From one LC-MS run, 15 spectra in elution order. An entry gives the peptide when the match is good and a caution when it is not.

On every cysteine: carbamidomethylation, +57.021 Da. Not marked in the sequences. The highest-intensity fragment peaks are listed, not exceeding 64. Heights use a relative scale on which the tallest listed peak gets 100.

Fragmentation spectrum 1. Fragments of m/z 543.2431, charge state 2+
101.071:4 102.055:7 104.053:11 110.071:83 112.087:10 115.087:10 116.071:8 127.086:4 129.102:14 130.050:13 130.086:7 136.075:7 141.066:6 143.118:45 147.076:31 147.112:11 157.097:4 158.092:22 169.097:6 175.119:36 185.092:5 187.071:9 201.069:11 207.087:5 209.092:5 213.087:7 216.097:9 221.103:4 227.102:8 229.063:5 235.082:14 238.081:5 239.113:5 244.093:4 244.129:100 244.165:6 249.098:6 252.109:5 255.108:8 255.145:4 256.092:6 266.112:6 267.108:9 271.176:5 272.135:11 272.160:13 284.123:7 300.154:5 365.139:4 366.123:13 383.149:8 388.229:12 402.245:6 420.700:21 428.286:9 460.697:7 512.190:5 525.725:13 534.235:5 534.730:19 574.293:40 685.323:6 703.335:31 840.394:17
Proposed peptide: MNHEGEVNR (good)
Mods: none
Calculated monoisotopic mass: 1084.4720 Da
Residues whose order the peaks leave open: M1-N2, G5-E6, V7-N8
Peaks accounted for:
102.055,imm E
104.053,imm M
110.071,imm H
112.087,imm R-17
158.092,y1-17
175.119,y1
187.071,internal EG
229.063,b2-17
239.113,internal HE-28
249.098,internal HE-18
252.109,internal NH
267.108,internal HE
272.135,y2-17
365.139,b3-18
366.123,b3-17
383.149,b3
388.229,y3
420.700,y7(2+)
512.190,b4
534.235,p-18(2+)
534.730,p-17(2+)
574.293,y5
685.323,y6-18
703.335,y6
840.394,y7

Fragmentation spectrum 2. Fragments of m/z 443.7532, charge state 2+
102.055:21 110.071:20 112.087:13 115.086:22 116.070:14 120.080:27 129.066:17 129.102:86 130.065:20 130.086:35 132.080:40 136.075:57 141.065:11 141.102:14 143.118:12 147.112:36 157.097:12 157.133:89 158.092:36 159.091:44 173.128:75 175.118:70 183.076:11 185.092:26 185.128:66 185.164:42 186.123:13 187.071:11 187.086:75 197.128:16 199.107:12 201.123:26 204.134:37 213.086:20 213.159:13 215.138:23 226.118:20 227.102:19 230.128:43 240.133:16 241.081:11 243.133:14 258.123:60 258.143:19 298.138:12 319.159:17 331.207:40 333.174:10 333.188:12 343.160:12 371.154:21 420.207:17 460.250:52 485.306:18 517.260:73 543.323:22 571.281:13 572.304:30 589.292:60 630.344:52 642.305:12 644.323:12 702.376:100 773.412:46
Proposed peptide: LALEEGVR (good)
Mods: none
Calculated monoisotopic mass: 885.4920 Da
Residues whose order the peaks leave open: G6-V7
Peaks accounted for:
102.055,imm E
112.087,imm R-17
157.133,a2
158.092,y1-17
175.118,y1
185.128,b2
331.207,y3
460.250,y4
571.281,y5-18
589.292,y5
702.376,y6
773.412,y7

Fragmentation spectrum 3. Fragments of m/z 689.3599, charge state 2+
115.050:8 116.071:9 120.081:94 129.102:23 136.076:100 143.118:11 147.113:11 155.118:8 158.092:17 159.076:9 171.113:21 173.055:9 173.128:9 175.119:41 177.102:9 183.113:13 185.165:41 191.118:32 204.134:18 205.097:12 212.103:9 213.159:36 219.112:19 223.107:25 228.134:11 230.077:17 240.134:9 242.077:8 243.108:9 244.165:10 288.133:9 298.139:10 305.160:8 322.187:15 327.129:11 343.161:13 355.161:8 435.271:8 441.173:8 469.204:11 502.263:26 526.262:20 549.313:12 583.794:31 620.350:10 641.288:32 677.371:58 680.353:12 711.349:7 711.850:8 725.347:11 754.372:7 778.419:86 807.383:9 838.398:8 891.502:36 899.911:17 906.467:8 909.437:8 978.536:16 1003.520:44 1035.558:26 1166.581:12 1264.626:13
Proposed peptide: NIDRTAIDQFGK (tentative)
Peaks accounted for:
120.081,imm F
129.102,y1-18
147.113,y1
204.134,y2
228.134,b2
343.161,b3
680.353,p-18(2+)
1035.558,y9

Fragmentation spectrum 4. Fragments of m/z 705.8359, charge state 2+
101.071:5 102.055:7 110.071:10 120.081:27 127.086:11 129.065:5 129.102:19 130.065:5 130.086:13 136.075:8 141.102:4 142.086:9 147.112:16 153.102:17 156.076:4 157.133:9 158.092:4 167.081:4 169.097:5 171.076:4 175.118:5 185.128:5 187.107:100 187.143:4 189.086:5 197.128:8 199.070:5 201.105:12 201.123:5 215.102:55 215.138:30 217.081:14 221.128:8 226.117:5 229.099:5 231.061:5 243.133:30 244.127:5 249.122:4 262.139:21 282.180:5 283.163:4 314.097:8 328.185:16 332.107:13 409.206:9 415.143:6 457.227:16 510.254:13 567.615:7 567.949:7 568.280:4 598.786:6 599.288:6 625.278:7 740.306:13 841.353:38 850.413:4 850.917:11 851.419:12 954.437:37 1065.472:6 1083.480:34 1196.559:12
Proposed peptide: no peptide assigned

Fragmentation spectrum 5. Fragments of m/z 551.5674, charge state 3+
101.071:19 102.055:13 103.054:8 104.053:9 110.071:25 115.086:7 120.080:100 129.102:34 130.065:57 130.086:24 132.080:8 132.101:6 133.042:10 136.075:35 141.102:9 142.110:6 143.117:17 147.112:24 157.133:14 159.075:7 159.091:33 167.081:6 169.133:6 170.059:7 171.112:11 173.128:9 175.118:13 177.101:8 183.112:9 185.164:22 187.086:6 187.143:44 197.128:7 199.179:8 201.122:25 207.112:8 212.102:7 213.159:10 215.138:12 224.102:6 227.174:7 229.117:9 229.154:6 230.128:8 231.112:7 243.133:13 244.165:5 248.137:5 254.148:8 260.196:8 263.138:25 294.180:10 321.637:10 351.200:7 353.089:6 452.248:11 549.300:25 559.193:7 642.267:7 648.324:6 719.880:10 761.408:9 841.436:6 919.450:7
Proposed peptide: no reliable match

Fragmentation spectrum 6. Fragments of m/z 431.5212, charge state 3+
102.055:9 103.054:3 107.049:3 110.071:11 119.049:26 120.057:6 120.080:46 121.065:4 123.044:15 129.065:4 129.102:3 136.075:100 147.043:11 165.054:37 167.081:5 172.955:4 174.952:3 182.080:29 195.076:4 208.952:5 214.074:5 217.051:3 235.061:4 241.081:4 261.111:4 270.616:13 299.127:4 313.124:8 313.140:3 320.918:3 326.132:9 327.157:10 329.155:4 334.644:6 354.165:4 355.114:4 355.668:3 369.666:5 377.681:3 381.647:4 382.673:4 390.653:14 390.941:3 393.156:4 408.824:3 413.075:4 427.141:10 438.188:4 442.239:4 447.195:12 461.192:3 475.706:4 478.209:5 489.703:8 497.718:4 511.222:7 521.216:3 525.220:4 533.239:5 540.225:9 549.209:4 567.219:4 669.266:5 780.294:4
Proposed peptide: no confident match

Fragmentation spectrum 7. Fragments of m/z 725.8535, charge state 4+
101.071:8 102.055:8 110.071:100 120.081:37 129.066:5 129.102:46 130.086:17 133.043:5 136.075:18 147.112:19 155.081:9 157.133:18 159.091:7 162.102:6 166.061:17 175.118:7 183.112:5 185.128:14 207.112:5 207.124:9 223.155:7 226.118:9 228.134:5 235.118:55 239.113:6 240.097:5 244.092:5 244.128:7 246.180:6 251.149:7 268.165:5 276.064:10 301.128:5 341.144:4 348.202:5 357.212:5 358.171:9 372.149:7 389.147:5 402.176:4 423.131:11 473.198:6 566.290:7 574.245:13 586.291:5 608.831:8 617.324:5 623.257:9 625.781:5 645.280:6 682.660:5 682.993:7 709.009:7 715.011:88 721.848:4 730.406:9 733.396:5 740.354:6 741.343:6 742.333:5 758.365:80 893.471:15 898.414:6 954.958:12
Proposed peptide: no confident match

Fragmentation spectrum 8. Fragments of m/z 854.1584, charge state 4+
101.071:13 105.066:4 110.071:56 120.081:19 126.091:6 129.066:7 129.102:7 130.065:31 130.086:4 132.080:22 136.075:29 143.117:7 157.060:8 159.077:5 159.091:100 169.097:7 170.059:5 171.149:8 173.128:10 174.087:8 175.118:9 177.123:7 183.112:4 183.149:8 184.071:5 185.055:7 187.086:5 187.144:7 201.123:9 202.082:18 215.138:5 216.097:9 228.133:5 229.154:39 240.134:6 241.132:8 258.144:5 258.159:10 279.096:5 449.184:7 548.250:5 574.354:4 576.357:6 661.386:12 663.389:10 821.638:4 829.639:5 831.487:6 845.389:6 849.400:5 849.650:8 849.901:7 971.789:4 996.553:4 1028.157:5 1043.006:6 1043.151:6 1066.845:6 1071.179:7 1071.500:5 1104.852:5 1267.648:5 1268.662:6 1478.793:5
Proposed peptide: none found

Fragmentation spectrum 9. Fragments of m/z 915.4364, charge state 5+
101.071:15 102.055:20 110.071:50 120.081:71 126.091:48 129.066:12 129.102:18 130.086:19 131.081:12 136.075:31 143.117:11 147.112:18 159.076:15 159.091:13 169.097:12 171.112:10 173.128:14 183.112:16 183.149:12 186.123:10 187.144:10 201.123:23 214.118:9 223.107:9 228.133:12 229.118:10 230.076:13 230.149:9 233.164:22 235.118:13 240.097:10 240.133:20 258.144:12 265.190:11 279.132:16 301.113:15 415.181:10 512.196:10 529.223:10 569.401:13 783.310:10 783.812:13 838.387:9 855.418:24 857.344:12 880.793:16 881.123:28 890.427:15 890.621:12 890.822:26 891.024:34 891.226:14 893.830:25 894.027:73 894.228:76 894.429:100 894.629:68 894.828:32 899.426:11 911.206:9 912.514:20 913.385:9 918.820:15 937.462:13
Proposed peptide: no reliable match

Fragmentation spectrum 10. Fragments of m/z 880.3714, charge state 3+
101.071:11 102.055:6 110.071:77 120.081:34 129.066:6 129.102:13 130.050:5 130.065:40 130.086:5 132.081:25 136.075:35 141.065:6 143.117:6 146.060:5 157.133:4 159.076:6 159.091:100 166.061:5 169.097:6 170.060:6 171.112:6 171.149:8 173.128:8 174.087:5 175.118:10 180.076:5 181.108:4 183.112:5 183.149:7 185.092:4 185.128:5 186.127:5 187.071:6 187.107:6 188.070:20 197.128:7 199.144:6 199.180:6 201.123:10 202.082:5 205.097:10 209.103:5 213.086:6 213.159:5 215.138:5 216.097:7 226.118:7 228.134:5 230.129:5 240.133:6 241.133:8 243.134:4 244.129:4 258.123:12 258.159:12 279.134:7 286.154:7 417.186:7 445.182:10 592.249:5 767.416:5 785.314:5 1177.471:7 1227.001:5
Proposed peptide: not identified

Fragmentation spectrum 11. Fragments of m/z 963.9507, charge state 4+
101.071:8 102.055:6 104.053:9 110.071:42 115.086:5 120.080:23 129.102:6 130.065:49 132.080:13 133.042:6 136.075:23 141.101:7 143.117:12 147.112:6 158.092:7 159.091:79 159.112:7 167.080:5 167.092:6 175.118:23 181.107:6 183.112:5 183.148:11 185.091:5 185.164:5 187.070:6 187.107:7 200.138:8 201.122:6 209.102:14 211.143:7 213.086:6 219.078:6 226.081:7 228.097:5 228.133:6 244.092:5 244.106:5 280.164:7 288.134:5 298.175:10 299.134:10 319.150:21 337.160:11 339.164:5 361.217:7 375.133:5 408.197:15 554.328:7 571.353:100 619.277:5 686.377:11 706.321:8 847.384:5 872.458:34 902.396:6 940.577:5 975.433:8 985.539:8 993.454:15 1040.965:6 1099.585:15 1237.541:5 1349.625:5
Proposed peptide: HAQAPSNWTWGIDGCTGQLADMNELNIWDPLSVR (good)
Mods: only the fixed ones
Calculated monoisotopic mass: 3851.7784 Da
Residues whose order the peaks leave open: H1-A2, P5-N7, W8-T9, W10-I12, D13-L19, A20-L25, P30-L31, S32-V33
Peaks accounted for:
101.071,imm Q
102.055,imm E
104.053,imm M
110.071,imm H
133.042,imm C(cam)
158.092,y1-17
159.091,imm W
159.112,internal SV-28
167.080,internal PS-18
175.118,y1
181.107,a2
183.112,internal LS-18
183.148,internal PL-28
185.091,internal PS
187.070,internal AD
187.107,internal SV
200.138,internal LN-28
201.122,internal LS
209.102,b2
211.143,internal PL
213.086,internal DP
226.081,internal NE-18
228.133,internal LN
244.092,internal NE
244.106,internal WG
280.164,internal PLS-18
288.134,b6-17(2+)
298.175,internal PLS
299.134,internal PSN
319.150,b3-18
337.160,b3
361.217,y3
375.133,internal MNE
408.197,b4
554.328,y5-17
571.353,y5
686.377,y6
706.321,b7
872.458,y7
975.433,b9-18
985.539,y8
993.454,b9
1040.965,b19(2+)
1099.585,y9
1349.625,b12

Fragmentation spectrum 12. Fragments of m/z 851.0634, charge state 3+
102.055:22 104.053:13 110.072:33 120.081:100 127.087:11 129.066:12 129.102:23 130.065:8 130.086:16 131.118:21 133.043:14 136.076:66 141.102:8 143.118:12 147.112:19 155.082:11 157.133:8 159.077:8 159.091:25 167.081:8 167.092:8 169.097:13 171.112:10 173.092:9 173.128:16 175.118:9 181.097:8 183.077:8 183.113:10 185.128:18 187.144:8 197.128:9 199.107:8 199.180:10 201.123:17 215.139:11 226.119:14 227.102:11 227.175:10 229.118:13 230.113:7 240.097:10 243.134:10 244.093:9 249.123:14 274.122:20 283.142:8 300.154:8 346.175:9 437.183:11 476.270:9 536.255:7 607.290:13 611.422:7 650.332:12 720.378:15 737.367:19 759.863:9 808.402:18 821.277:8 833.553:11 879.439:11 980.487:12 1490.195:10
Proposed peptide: unassigned

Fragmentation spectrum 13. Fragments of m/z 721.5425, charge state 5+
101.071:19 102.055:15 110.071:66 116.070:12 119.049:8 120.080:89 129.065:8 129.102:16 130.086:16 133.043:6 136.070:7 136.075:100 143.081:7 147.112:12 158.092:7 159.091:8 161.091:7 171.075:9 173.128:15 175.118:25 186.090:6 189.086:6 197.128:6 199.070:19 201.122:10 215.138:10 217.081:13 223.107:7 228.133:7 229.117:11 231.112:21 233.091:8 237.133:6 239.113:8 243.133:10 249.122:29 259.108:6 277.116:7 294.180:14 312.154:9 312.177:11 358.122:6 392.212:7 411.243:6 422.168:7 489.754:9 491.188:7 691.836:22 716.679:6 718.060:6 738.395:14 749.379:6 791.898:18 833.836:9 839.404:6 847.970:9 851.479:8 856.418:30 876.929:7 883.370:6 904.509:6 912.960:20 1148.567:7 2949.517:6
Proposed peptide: EFYSEADASHCIQQILESIAYCHLNNVVHR (good)
Mods: only the fixed ones
Calculated monoisotopic mass: 3602.6671 Da
Residues whose order the peaks leave open: E1-F2, Y3-Q14, S18-I19, A20-Y21, C22-H23, N25-V27
Peaks accounted for:
101.071,imm Q
102.055,a1
110.071,imm H
120.080,imm F
133.043,imm C(cam)
136.075,imm Y
158.092,y1-17
173.128,internal SI-28
175.118,y1
189.086,internal SE-28
199.070,internal SE-18
201.122,internal SI
215.138,internal LE-28
217.081,internal SE
228.133,internal LN
237.133,internal VH
243.133,internal LE
249.122,a2
259.108,b2-18
277.116,b2
312.177,y2
411.243,y3
422.168,b3-18
691.836,y11(2+)
738.395,y6
791.898,y13(2+)
833.836,b14(2+)
851.479,y7
856.418,y14(2+)
912.960,y15(2+)
1148.567,y9

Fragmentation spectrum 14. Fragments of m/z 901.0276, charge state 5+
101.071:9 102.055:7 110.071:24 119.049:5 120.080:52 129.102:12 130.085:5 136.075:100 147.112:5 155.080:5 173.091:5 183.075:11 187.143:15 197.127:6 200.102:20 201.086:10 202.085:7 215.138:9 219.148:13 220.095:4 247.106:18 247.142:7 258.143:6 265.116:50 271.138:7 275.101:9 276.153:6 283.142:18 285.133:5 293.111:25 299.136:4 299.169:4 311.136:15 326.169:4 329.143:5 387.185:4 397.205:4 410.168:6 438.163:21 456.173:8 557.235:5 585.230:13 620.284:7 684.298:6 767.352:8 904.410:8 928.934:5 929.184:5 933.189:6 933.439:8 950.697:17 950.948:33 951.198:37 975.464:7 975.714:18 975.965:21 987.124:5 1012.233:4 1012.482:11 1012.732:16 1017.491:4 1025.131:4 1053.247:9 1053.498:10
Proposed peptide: EYYFVAQAELTIDGVNDKEEHQLTDEAFDILHFSQEEK (tentative)
Peaks accounted for:
101.071,imm Q
102.055,a1
110.071,imm H
120.080,imm F
129.102,y1-18
130.085,y1-17
136.075,imm Y
147.112,y1
173.091,internal AE-28
183.075,internal AE-18
187.143,internal LT-28
197.127,internal LT-18
200.102,internal AQ
201.086,internal AE
215.138,internal LT
219.148,internal FV-28
247.142,internal FV
258.143,y2-18
265.116,a2
271.138,internal AQA
275.101,b2-18
276.153,y2
283.142,internal YF-28
285.133,internal HF
293.111,b2
299.169,internal VAQ
311.136,internal YF
329.143,internal QAE
387.185,y3-18
438.163,b3-18
456.173,b3
585.230,b4-18
620.284,y5
684.298,b5-18
767.352,y6
904.410,y7
1017.491,y8
1025.131,y26(3+)

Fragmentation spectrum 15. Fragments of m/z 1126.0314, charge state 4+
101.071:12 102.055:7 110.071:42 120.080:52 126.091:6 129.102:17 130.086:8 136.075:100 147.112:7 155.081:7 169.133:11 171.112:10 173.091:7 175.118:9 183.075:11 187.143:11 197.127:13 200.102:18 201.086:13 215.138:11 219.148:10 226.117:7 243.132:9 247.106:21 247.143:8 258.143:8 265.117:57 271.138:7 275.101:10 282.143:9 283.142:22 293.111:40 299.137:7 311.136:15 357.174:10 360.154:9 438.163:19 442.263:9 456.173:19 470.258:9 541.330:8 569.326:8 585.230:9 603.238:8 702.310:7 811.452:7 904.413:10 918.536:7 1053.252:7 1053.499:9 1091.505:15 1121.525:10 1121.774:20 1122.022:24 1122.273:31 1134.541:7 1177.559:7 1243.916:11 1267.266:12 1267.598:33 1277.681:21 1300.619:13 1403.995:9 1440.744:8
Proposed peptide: EYYFVAQAELTIDGVNDKEEHQLTDEAFDILHFSQEEK (tentative)
Peaks accounted for:
101.071,imm Q
102.055,a1
110.071,imm H
120.080,imm F
129.102,y1-18
130.086,y1-17
136.075,imm Y
147.112,y1
171.112,internal VA
173.091,internal AE-28
183.075,internal AE-18
187.143,internal LT-28
197.127,internal LT-18
200.102,internal AQ
201.086,internal AE
215.138,internal LT
219.148,internal FV-28
243.132,internal EL
247.143,internal FV
258.143,y2-18
265.117,a2
271.138,internal AQA
275.101,b2-18
283.142,internal YF-28
293.111,b2
311.136,internal YF
438.163,b3-18
456.173,b3
585.230,b4-18
603.238,b4
702.310,b5
904.413,y7
1121.525,p-18(4+)
1121.774,p-17(4+)
1122.022,p-17(4+)+i
1122.273,p-17(4+)+2i
1267.266,y33(3+)
1267.598,y33(3+)+i

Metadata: The sample was obtained from Brugia malayi. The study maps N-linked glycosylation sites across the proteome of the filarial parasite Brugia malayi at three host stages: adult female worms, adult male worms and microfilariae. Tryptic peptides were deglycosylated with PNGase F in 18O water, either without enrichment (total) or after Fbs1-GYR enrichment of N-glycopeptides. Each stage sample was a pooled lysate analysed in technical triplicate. Worm lysis in SDS/DTT, FASP trypsin digestion, optional Fbs1-GYR N-glycopeptide enrichment, PNGase F deglycosylation in 18O water; nanoLC C18 (Aurora 25 cm) 180 min gradient, Q Exactive, top-10 stepped-energy HCD, technical triplicates. Sample conditions: material: microfilariae; time: microfilariae; treatment: PNGase F deglycosylation in 18O water; extract: total tryptic peptides (no enrichment). Protein digestion was performed with trypsin. Spectra from Q Exactive, fragmentation method HCD.